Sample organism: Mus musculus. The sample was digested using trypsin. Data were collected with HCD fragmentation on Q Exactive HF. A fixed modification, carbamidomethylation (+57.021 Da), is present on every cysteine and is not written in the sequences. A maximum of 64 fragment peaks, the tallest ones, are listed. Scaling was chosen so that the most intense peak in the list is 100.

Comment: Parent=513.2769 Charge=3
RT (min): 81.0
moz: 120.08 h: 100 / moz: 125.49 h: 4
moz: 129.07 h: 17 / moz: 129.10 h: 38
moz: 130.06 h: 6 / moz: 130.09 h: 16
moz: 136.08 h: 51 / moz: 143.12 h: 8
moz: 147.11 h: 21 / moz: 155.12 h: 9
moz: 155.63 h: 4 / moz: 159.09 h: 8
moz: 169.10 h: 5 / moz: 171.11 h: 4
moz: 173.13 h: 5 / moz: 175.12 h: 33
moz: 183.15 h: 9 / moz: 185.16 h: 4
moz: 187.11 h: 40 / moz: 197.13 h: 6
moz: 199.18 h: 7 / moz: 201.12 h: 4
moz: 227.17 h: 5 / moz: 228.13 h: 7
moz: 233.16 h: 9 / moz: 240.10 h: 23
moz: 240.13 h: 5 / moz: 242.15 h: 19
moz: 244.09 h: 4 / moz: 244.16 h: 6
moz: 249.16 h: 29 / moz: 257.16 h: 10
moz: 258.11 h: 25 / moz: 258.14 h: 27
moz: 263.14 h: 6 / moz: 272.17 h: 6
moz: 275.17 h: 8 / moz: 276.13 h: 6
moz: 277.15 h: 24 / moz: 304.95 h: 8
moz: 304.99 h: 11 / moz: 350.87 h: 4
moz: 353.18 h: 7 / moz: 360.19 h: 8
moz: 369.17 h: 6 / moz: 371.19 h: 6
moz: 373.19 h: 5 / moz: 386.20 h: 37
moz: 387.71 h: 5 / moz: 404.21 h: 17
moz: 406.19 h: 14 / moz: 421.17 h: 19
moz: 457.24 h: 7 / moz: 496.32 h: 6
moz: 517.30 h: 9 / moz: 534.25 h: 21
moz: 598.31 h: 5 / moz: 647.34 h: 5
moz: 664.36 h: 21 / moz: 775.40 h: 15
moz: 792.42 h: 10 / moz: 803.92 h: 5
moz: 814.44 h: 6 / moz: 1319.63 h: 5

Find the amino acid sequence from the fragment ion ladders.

The 3+ precursor ion, m/z 513.2769, has neutral mass 1536.809 Da.

For the y series, read from the C-terminus and start from water plus a proton (19.018):
y1 147.11: +128.09 = K
y2 275.17: +128.06 = Q
y3 404.21: +129.04 = E
y4 517.30: +113.09 = L/I
y5 664.36: +147.06 = F
y6 792.42: +128.06 = Q
What is left from the last y ion to MH+: 745.40 = an unread stretch

b ions: N-terminus first, starting mass one proton (1.007):
b2 277.15: +276.14 = a gap consistent with L/I + Y
b3 406.19: +129.04 = E
b4 534.25: +128.06 = Q
b5 647.34: +113.09 = L/I

Across the two ladders, b 647.34 to the complement of y 792.42: 99.06 = V

These singly charged ions give only part of the sequence: (276.14 Da)EQLVQFLEQK. Each L may be isoleucine.

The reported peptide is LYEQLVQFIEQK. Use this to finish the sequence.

LY weighs 276.147, for the gap of 276.14.
Its calculated mass is 1536.819 Da, and the precursor gives 1536.809.

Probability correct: 99%
Fragment assignments: 147.11 (y1) | 275.17 (y2) | 404.21 (y3) | 517.30 (y4) | 664.36 (y5) | 792.42 (y6) | 277.15 (b2) | 406.19 (b3) | 534.25 (b4) | 647.34 (b5) | 129.10 (y1-H2O) | 130.09 (y1-NH3) | 257.16 (y2-H2O) | 258.14 (y2-NH3) | 386.20 (y3-H2O) | 775.40 (y6-NH3) | 387.71 (y6-H2O++) | 249.16 (a2) | 228.13 (int. VQ) | 240.10 (int. EQ-H2O) | 242.15 (int. QL) | 258.11 (int. EQ) | 276.13 (int. QF) | 353.18 (int. EQL-H2O) | 371.19 (int. EQL) | 421.17 (int. YEQ) | 120.08 (imm(F)) | 136.08 (imm(Y))